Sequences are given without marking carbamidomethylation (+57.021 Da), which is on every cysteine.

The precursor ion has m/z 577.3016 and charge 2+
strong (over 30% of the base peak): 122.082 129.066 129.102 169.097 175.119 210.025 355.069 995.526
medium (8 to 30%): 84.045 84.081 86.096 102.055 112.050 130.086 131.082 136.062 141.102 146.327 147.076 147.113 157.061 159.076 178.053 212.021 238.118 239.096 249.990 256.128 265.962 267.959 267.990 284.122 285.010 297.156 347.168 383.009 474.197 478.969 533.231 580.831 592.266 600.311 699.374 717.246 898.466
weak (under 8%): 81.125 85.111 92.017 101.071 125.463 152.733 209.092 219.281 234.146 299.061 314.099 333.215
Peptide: SAPAQVTQHSK (99%)
Formula: C48H80N16O17 | Calculated mass: 1152.5887 Da | Mass error: -0.1 ppm | Explained intensity: 32% | Bond coverage: 6 of 10 | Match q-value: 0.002 | Residues the ladder does not order: S1-A2, A4-Q5, T7-H9
Assigned peaks:
y9: 995.526
y1-H2O: 129.102
int(PAQ): 297.156
b3: 256.128
y1: 147.113
b3-H2O: 238.118
a2: 131.082
imm. Q-NH3: 84.045
y1-NH3: 130.086
imm. K-NH3: 84.081
y5: 600.311
y6: 699.374
b2: 159.076
y8: 898.466
imm. Q: 101.071
y2: 234.146

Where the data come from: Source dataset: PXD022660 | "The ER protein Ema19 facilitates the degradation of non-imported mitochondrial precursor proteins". Species in the dataset: Chlamydomonas reinhardtii and Saccharomyces cerevisiae. Cleaved with trypsin. Mass spectrometer used: Q Exactive HF. Fragment m/z values are singly charged equivalents where a charge could be assigned, and as recorded otherwise.